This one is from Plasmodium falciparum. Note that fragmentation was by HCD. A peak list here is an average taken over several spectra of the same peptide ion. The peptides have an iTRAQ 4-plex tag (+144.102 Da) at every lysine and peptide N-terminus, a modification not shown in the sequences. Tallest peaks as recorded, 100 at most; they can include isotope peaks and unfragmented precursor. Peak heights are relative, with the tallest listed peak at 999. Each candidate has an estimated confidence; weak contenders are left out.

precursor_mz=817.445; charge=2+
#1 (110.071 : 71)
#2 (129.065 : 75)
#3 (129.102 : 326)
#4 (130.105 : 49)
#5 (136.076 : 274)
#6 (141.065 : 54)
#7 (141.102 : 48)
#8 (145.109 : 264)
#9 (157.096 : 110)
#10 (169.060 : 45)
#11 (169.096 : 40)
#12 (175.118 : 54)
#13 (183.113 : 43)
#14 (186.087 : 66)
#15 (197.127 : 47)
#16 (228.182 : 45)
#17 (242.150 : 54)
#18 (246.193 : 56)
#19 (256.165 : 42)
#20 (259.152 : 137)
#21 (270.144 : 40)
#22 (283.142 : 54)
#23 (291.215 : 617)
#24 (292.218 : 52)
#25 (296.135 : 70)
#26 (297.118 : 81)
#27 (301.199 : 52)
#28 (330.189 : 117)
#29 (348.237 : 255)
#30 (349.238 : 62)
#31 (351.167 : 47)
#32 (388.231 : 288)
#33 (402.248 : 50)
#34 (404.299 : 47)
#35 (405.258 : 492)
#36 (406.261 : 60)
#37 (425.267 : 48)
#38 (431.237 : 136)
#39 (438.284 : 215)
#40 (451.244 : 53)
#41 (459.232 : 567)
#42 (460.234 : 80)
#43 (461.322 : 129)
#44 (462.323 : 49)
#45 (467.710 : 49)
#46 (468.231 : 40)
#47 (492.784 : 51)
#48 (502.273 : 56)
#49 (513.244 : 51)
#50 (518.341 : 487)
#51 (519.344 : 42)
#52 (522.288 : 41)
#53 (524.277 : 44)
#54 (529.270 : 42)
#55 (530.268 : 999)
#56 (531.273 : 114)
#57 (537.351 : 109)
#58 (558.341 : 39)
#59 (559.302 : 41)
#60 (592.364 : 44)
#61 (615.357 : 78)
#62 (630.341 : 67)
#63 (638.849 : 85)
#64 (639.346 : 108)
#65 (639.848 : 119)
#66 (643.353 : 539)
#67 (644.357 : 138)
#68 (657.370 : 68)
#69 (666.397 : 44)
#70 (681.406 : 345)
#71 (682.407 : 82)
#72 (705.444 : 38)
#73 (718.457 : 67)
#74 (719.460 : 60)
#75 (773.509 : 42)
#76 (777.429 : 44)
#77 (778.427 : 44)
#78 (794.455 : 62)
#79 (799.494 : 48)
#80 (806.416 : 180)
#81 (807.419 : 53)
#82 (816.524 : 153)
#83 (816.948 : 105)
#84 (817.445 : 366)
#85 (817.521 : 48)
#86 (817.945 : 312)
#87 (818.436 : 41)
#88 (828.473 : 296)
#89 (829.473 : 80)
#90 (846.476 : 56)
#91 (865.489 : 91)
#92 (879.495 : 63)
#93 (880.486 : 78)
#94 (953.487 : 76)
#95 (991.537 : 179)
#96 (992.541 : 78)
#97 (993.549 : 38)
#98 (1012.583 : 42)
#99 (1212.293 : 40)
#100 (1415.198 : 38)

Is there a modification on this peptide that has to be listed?
Modifications to report: none.

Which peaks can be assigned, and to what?
y1 at 291.215, y2 at 405.258, y3 at 518.341, y4 at 681.406, y5 at 828.473, y6 at 991.537, b1 at 259.152, b2 at 330.189, b3 at 459.232, b4 at 530.268, b5 at 643.353, b6 at 806.416, b7 at 953.487, y2-17 at 388.231, b4-17 at 513.244, a3 at 431.237, a4 at 502.273, a5 at 615.357, a6 at 778.427, p(2+) at 817.445, Imm-Y at 136.076, tag ion at 145.109, y1 iso1 at 292.218, y2 iso1 at 406.261, b3 iso1 at 460.234, y3 iso1 at 519.344, b4 iso1 at 531.273, b5 iso1 at 644.357, y4 iso1 at 682.407, b6 iso1 at 807.419, p(2+) iso1 at 817.945, p(2+) iso2 at 818.436, y5 iso1 at 829.473, y6 iso1 at 992.541, y6 iso2 at 993.549

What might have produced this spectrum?
NAEALYFYINK
Confidence: 99%
Competing matches: none

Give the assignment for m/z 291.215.
Assignment for m/z 291.215: y1, i.e. the last residue (K), charge 1+.